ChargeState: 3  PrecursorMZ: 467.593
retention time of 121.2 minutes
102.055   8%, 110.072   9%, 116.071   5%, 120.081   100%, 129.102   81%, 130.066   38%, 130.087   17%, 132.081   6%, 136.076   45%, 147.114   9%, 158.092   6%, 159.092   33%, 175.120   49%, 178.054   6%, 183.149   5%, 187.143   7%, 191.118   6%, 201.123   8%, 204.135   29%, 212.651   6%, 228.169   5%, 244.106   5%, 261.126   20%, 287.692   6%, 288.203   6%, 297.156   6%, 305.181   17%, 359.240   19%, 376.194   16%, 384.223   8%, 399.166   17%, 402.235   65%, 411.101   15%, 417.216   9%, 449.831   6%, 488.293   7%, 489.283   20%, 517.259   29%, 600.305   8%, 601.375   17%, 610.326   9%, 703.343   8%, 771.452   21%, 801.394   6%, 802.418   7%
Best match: VKIM(ox)LPWDPTGK
ID confidence: 99%
PTMs: oxidation on M4; Formula: C65H105N15O17S; Calculated mass: 1399.7534 Da; Protein: Small ribosomal subunit protein uS3 (RPS3, P23396); Protein positions: 186-197; Organism: Homo sapiens; Neutral mass: 1399.757 Da
Peak labels:
- y(1)-H2O, 129.10
- y(1)-NH3, 130.09
- y(1), 147.11
- immonium W, 159.09
- y(2), 204.14
- b(2), 228.17
- y(3), 305.18
- y(4)-H2O, 384.22
- internal PWD, 399.17
- y(4), 402.24
- b(4), 488.29
- y(5), 517.26
- b(5), 601.38
- y(6), 703.34

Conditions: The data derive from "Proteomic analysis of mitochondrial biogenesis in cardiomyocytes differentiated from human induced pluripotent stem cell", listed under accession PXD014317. The study covers Homo sapiens and Mus musculus. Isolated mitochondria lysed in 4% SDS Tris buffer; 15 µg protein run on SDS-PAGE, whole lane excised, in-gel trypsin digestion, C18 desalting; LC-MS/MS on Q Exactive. Conditions of this sample: material: iPSC-derived cardiomyocytes; time: day 39 of differentiation; extract: mitochondria-enriched protein extract. Enzyme: trypsin. Acquired on Q Exactive.